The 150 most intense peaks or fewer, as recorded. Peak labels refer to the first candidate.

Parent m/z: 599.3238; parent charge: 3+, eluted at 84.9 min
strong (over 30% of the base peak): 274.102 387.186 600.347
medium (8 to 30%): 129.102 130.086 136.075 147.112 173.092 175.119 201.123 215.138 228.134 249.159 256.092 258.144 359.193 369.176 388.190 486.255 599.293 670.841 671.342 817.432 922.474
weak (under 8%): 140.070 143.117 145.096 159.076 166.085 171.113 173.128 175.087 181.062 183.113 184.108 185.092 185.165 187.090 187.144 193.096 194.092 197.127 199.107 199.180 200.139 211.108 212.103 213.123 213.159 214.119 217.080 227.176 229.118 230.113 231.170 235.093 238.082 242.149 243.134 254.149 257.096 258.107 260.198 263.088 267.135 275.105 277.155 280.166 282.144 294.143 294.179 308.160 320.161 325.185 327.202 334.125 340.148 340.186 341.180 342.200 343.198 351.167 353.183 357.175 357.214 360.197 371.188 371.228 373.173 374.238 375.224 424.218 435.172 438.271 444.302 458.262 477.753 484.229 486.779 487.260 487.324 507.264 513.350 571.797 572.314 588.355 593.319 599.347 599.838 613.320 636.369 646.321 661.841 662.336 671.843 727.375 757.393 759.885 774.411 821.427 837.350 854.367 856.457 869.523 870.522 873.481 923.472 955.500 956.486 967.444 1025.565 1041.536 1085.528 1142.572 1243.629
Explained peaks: 129.102 y1-H2O, 130.086 y1-NH3, 147.112 y1, 212.103 b2-H2O, 230.113 b2, 260.198 y2, 325.185 b3-H2O, 343.198 b3, 357.214 y3-NH3, 374.238 y3, 438.271 b4-H2O, 477.753 y8(2+), 487.324 y4, 571.797 y10(2+), 593.319 p-H2O(3+), 613.320 y11-H2O(2+), 636.369 b6-H2O, 646.321 b12-H2O(2+), 661.841 y12-H2O(2+), 662.336 y12-NH3(2+), 670.841 y12(2+), 671.342 y12(2+) iso1, 671.843 y12(2+) iso2, 727.375 y13(2+), 759.885 b14-H2O(2+), 817.432 y7, 1041.536 y9, 1142.572 y10, 1243.629 y11
Match: QTLLPTTSHSQDINLK (confident, 99%)
Modified residues: none; Explained intensity: 18%; Bonds covered: 12 of 15; Protein: Initiation-specific alpha-1,6-mannosyltransferase (OCH1, P31755); Protein positions: 50-65; Protein's organism: Saccharomyces cerevisiae

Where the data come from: Origin (species): Saccharomyces cerevisiae. Experimental condition: material: whole cell lysate, affinity pulldown eluate; medium: YPD; time: mid-exponential phase. Proteins were cut into peptides with trypsin. Spectra were acquired on Q Exactive.